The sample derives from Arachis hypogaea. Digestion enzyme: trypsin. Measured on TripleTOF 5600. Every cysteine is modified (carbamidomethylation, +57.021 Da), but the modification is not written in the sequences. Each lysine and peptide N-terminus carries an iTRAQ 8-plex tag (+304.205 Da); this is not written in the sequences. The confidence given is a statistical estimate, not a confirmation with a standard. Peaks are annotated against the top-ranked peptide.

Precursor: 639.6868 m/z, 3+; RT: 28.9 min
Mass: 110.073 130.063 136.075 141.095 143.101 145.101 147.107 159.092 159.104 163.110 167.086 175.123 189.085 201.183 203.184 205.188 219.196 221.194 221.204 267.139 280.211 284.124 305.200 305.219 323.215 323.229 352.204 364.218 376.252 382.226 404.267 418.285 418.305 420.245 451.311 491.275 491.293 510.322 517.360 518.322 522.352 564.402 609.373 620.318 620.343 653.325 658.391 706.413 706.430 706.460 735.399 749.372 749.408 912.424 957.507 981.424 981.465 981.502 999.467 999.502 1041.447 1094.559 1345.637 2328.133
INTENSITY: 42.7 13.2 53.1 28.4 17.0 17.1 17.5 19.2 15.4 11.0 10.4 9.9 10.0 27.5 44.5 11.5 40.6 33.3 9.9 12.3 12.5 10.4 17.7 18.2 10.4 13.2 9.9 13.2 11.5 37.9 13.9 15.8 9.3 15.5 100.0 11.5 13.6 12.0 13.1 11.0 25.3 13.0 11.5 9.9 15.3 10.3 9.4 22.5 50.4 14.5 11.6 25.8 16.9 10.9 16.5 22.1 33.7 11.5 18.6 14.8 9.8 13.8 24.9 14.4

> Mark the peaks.
451.311: y1 +K, 522.352: y2 +A, 609.373: y3 +S, 305.200: y3^2+, 706.430: y4 +P, 491.293: b1 +W, 620.343: b2 +E, 749.372: b3 +E, 912.424: b4 +Y, 999.467: b5 +S, 981.465: b5-18, 1094.559: b6-18, 136.075: imm. Y, 159.092: imm. W

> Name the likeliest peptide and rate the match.
* WEEYSLVPSAK (prob. 0.99)

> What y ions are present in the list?
y1, y2, y3 and y4.